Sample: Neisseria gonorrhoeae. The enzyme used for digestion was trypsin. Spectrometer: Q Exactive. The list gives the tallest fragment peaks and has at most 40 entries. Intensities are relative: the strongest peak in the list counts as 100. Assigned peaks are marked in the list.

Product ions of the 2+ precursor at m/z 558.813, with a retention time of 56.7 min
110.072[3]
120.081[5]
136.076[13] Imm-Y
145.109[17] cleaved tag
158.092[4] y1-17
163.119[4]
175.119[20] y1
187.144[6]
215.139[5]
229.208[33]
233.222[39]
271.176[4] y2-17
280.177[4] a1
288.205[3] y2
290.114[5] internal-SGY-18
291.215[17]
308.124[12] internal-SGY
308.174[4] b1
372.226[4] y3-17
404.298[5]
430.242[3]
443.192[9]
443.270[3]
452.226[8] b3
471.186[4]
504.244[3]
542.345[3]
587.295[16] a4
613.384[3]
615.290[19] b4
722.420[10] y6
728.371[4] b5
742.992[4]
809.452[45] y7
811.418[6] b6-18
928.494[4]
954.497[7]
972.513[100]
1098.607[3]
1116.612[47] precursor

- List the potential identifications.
  1) [+144.1021]-YSGYITLR, probability 99%

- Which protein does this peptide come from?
  Penicillin-binding protein 1A (mrcA, O05131), residues 508 to 515 (shared; other genes: 1).

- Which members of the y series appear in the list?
  y1, y2, y6 and y7.